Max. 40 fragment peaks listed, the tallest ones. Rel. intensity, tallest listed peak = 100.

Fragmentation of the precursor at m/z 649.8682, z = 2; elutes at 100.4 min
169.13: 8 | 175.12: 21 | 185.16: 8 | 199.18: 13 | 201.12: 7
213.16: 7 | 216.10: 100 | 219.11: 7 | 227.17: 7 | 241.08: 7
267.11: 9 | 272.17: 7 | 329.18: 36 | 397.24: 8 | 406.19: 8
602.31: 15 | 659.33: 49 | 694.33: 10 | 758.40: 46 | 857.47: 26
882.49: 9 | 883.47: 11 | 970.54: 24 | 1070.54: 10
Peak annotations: 185.16 = internal LV-CO; 199.18 = internal IL-CO; 213.16 = internal LV; 216.10 = b2; 227.17 = internal IL; 329.18 = b3; 406.19 = y4; 602.31 = y6; 659.33 = y7; 758.40 = y8; 857.47 = y9; 970.54 = y10
Putative peptide: TNILVVGPVSGDK [almost certain]
Modifications: none; Formula: C57H99N15O19; Calculated monoisotopic mass: 1297.7242 Da; Matched intensity: 75%; Bond coverage: 7 of 12; Order not fixed by the main ion series: T1-N2, P8-V9, S10-K13

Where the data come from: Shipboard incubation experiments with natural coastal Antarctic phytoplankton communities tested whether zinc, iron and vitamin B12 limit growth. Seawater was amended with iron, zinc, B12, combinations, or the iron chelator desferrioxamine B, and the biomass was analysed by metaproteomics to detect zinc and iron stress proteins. Sample details: organism: marine phytoplankton community (marine metagenome); material: seawater particulate biomass on GFF filter; setting: coastal Antarctic surface ocean, shipboard incubation. enzyme=trypsin. Spectra were acquired on Orbitrap Fusion.